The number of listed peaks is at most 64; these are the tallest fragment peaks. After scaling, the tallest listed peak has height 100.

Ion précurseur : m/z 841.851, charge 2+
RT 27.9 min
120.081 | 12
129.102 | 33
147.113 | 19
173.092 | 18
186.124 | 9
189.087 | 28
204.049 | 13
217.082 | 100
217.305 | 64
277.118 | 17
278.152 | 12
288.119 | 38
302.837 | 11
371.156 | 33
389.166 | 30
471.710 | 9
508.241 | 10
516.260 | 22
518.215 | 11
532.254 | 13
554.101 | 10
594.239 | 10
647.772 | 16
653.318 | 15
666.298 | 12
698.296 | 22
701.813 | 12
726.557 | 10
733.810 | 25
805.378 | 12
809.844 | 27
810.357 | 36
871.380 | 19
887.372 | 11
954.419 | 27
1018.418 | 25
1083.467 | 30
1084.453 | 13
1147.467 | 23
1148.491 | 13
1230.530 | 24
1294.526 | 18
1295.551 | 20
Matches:
1. SEATFEM[+15.9949]SMHHTMK - 55%
2. SEATFEMSM[+15.9949]HHTMK - 40%
Organism: Mus musculus
Ions assigned (top candidate):
217.082,b2
288.119,b3
129.102,y1-H2O
371.156,b4-H2O
1083.467,y9-CH4SO
389.166,b4
189.087,a2
733.810,y12++
1018.418,y8
1230.530,y10-CH4SO
1147.467,y9
516.260,y4
698.296,y11++
147.113,y1
1294.526,y10
173.092,internal AT
277.118,internal FE
647.772,y10++
653.318,y5
120.081,imm. F
278.152,y2
666.298,y11-CH4SO++
701.813,y12-CH4SO++

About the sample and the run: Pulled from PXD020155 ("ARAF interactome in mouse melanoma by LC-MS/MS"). The sample was prepared from Mus musculus. Recorded for this sample: strain: NRAS-mutated mouse melanoma cells; material: cultured melanoma cells; medium: HAM F-12 with 10% fetal bovine serum; extract: anti-ARAF immunoprecipitation, on-bead tryptic digest. For digestion, trypsin was used. Spectra were acquired by HCD fragmentation; the instrument was Q Exactive HF-X.